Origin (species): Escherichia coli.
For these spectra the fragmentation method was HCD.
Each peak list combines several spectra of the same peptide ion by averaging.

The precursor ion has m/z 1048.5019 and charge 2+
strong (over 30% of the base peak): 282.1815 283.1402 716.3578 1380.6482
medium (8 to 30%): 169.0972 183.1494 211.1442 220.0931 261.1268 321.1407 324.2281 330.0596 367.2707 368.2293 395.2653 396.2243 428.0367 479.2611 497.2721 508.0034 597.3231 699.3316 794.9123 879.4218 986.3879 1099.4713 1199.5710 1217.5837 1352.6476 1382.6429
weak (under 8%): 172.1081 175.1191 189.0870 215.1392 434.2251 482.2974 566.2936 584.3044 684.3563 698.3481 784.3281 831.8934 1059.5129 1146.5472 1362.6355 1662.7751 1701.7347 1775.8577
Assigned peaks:
- b2, 169.0972
- internal PI-CO, 183.1494
- internal TS, 189.0870
- internal PI, 211.1442
- internal IT, 215.1392
- y2, 220.0931
- internal YP, 261.1268
- b3, 282.1815
- internal PGQ, 283.1402
- y3, 321.1407
- internal PIL, 324.2281
- a4, 367.2707
- b4, 395.2653
- internal PGQI, 396.2243
- y4, 434.2251
- b5, 482.2974
- internal PGQIT, 497.2721
- internal PGQITS, 584.3044
- b6, 597.3231
- b7, 684.3563
- y7-H2O, 698.3481
- y7-NH3, 699.3316
- y7, 716.3578
- b16++, 831.8934
- y8, 879.4218
- b10, 1059.5129
- b11, 1146.5472
- b12-H2O, 1199.5710
- b12, 1217.5837
- a13, 1352.6476
- b13-H2O, 1362.6355
- b13, 1380.6482
- b16, 1662.7751
- y16, 1701.7347
- b17, 1775.8577
Candidate: APILSDSSC[Carbamidomethyl]KSAYPGQITSN - 0.99
PTMs: carbamidomethylation on C9
Elemental formula: C88H142N24O33S
Share of listed intensity explained: 81%
Order not shown by the fragments: A1-P2, S8-K10, P14-Q16, S19-N20